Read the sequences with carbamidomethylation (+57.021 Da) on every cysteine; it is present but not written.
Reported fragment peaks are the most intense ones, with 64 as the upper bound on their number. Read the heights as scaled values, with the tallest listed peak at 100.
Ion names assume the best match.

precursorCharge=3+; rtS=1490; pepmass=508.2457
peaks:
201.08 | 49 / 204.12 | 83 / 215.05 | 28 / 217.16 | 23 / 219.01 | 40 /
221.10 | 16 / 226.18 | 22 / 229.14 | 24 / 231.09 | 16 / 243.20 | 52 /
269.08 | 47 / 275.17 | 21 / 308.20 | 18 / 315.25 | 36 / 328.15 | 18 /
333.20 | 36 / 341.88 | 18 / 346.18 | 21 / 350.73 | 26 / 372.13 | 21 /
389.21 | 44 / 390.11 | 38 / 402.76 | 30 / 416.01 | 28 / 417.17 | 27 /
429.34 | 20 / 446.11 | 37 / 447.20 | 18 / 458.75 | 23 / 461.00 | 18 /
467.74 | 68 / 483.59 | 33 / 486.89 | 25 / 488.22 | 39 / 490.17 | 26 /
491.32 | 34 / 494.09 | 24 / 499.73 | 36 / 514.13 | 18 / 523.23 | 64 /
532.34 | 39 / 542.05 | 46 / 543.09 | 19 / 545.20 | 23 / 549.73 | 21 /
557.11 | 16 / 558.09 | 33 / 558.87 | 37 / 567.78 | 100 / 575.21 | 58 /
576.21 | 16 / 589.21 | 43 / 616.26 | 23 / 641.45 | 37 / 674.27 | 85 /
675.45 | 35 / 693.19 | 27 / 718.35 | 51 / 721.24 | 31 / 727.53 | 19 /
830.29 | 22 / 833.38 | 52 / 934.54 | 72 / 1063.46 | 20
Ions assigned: [(674.27, "y6"), (204.12, "y2"), (575.21, "y5"), (446.11, "y4"), (333.20, "y3"), (675.45, "y6 isotope"), (483.59, "y8++"), (558.09, "b5"), (721.24, "b6"), (693.19, "y12++"), (1063.46, "y9-NH3"), (341.88, "b3"), (576.21, "y5 isotope")]
Ranked matches:
  HM(ox)GTDYKVEIEGK [0.99]
Modifications: oxidation on M2
Molecular formula: C65H103N17O23S
Calculated mass: 1521.7133 Da
Explained intensity: 23%
Bond coverage: 9 of 12
Measured neutral mass: 1521.715 Da
Stretches of unproven order: M2-G3, T4-D5, G12-K13

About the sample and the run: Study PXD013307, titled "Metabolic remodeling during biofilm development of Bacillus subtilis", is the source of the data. The sample was prepared from Bacillus subtilis subsp. subtilis NCIB 3610 = ATCC 6051 = DSM 10. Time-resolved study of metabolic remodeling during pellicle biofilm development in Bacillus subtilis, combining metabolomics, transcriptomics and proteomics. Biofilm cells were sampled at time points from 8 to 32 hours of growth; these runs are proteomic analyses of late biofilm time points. Sample conditions: strain: NCIB 3610; material: pellicle biofilm cells; time: 32 h. Enzyme: trypsin. The experiment used HCD for fragmentation. Fragment masses are of low resolution, good to about 0.5 m/z.